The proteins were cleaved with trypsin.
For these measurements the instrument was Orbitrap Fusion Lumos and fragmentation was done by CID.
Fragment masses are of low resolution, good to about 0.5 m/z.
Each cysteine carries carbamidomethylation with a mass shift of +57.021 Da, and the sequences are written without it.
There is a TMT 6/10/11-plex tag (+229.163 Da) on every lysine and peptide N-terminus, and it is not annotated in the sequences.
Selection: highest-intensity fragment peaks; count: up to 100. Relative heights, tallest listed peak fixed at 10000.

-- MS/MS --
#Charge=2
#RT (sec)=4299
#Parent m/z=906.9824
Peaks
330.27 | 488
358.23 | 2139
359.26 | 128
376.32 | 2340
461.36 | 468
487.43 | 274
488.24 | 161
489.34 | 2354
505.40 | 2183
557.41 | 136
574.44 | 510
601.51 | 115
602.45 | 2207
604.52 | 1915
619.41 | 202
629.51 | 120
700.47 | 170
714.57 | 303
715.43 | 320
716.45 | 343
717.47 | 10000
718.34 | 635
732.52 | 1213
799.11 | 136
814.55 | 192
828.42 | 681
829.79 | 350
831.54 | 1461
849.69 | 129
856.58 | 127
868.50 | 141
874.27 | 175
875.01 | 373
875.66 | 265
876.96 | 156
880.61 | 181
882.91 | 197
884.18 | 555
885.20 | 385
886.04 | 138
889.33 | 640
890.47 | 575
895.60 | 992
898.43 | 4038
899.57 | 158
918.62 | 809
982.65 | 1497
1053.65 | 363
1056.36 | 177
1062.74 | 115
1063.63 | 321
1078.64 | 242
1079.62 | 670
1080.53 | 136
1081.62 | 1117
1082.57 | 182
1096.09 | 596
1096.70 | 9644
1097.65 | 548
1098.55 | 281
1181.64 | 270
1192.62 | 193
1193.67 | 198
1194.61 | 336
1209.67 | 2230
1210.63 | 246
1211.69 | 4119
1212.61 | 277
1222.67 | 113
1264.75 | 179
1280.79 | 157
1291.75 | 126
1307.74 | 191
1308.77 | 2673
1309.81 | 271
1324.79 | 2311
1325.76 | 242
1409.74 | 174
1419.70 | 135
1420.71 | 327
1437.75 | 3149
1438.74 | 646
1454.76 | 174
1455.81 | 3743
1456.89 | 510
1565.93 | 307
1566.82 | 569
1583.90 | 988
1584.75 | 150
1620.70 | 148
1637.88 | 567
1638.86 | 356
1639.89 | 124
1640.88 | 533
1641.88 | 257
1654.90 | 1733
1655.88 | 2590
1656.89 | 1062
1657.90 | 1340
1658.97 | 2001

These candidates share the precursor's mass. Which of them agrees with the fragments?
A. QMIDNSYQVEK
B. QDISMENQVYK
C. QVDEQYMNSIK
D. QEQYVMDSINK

Chosen: A (QMIDNSYQVEK). Ion matches (b and y): 20 for A, 6 for B, 7 for C and 7 for D.

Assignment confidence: 0.99
Peak identities: {"b4": 717.47, "y7": 1096.70, "y8": 1211.69, "precursor-18(2+)": 898.43, "y10": 1455.81, "b10": 1437.75, "b9": 1308.77, "b2": 489.34, "y1": 376.32, "y9": 1324.79, "b8": 1209.67, "b3": 602.45, "y2": 505.40, "b1": 358.23, "y3": 604.52, "y6": 982.65, "b5": 831.54, "y4": 732.52, "b7": 1081.62, "y5": 895.60, "b6": 918.62, "y7-17": 1079.62, "b4 isotope": 718.34, "y7 isotope": 1097.65, "y10 isotope": 1456.89, "a3": 574.44, "a1": 330.27, "a2": 461.36, "a7": 1053.65, "y8-17": 1194.61, "b10-17": 1420.71, "b7-18": 1063.63, "y4-17": 715.43, "y4-18": 714.57, "y8 isotope": 1212.61, "y2-18": 487.43, "b9 isotope": 1309.81, "a8": 1181.64, "b8 isotope": 1210.63, "y7-18": 1078.64, "y9 isotope": 1325.76, "b7 isotope": 1082.57, "y7-17 isotope": 1080.53}